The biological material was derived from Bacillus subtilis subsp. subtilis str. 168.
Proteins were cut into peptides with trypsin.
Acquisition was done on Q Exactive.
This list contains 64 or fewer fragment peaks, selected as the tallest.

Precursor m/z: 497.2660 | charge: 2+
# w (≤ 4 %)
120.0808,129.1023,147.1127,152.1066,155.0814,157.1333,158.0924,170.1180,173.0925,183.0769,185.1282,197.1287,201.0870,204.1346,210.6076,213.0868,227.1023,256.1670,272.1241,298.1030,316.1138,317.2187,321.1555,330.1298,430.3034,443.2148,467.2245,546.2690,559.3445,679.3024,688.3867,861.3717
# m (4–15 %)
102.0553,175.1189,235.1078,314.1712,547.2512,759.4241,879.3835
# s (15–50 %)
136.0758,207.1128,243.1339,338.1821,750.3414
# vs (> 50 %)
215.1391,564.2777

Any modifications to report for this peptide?
No modifications to list.

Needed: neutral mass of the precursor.
(m/z − 1.00728) × 2 = 992.517 Da.

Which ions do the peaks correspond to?
102.06,immonium E
129.10,y_1-H2O
136.08,immonium Y
147.11,y_1
204.13,y_2
207.11,a_2
235.11,b_2
317.22,y_3
430.30,y_4
559.34,y_5
688.39,y_6
759.42,y_7

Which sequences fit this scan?
AYAEELLGK (confidence 0.99)

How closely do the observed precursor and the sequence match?
Theoretical m/z = 497.2662, thus error = -0.4 ppm.

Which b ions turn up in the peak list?
b2.

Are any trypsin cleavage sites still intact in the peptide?
Missed sites: 0.

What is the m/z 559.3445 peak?
Peak at m/z 559.3445, assigned y_5: the last 5 residues (ELLGK), charge 1+.